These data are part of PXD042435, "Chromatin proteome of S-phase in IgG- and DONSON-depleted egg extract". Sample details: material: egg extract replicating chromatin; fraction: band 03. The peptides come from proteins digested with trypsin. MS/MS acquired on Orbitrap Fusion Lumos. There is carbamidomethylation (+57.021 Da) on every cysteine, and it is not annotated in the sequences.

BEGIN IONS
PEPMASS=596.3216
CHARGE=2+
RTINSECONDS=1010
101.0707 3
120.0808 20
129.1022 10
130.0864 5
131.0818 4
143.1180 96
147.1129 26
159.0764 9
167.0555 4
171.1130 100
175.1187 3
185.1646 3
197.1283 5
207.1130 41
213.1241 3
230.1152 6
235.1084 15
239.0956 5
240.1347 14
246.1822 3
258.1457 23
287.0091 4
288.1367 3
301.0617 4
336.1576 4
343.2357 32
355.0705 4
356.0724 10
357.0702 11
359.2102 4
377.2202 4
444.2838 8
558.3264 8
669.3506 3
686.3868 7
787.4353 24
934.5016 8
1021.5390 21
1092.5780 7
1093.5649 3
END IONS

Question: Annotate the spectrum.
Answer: 147.11 y1, 246.18 y2, 343.24 y3, 444.28 y4, 558.33 y5, 686.39 y6, 787.44 y7, 934.50 y8, 1021.54 y9, 1092.58 y10, 171.11 b2, 258.15 b3, 129.10 y1-H2O, 130.09 y1-NH3, 240.13 b3-H2O, 143.12 a2, 131.08 int(AS-CO), 159.08 int(AS), 197.13 int(PV), 207.11 int(SF-CO), 230.12 int(TQ), 235.11 int(SF), 336.16 int(SFT), 101.07 immonium Q, 120.08 immonium F

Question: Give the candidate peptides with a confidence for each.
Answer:
* VASFTQNTPVK	high, 99%

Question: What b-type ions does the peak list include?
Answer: b2 and b3.

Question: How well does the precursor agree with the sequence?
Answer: Error in ppm: -0.7 (calculated m/z 596.3220).